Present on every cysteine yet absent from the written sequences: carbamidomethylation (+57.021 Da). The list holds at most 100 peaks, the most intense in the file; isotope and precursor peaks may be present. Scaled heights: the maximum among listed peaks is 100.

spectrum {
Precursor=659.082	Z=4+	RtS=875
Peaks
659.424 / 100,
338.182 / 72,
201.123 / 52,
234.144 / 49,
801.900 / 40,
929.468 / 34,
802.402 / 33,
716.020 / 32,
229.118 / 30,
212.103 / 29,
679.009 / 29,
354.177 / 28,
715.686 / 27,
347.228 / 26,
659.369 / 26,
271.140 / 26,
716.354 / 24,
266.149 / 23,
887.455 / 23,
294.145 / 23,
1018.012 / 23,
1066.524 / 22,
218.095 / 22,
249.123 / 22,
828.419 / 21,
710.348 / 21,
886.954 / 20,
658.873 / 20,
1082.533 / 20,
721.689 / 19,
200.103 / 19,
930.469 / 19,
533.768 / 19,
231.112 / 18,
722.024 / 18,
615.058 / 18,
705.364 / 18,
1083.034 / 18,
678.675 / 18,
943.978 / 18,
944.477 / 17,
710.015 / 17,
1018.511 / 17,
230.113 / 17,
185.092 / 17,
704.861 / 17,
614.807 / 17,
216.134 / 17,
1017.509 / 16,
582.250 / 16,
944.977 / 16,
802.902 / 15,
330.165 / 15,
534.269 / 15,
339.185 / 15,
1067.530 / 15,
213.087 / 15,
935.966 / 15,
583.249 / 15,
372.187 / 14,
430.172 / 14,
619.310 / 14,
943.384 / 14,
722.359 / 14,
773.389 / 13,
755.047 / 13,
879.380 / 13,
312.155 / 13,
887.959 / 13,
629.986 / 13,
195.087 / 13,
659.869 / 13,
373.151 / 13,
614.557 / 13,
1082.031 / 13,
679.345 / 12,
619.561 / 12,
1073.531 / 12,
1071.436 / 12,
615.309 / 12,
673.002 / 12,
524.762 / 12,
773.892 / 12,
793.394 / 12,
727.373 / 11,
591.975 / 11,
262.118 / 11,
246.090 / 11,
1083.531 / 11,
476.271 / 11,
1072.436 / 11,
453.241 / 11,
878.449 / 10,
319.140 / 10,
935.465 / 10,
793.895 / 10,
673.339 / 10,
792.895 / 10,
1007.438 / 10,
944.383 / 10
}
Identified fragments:
212.103  int. SAA-H2O
216.134  y2-H2O
230.113  int. SAA
234.144  y2
271.140  b3
312.155  int. TVE-H2O
319.140  int. FNG
330.165  int. TVE
347.228  y3
354.177  b4-H2O
372.187  b4
453.241  b5-H2O
476.271  y4
524.762  y9-H2O++
533.768  y9++
534.269  y9++ iso1
678.675  y19+++
679.009  y19+++ iso1
679.345  y19+++ iso2
704.861  y13++
705.364  y13++ iso1
721.689  y20+++
722.024  y20+++ iso1
722.359  y20+++ iso2
727.373  y6
773.389  y14++
773.892  y14++ iso1
792.895  y15-H2O++
793.394  y15-NH3++
793.895  y15-NH3++ iso1
801.900  y15++
802.402  y15++ iso1
802.902  y15++ iso2
828.419  y7
878.449  y17-NH3++
886.954  y17++
887.455  y17++ iso1
887.959  y17++ iso2
929.468  y8
930.469  y8 iso1
935.465  y18-NH3++
935.966  y18-NH3++ iso1
943.978  y18++
944.477  y18++ iso1
944.977  y18++ iso2
1017.509  y19++
1018.012  y19++ iso1
1018.511  y19++ iso2
1066.524  y9
1067.530  y9 iso1
1082.031  y20++
1082.533  y20++ iso1
1083.034  y20++ iso2
1083.531  y20++ iso3
Peptide call: AAQTVEFNGLGHSAAIHTTNHEISK - 98%
Calculated monoisotopic mass: 2632.2994 Da
Precursor neutral mass: 2632.299 Da
Order taken from the database: A1-Q3, G9-L10, S13-I16, N20-H21, S24-K25

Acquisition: Protein cleavage by trypsin. Acquisition: HCD on Q Exactive.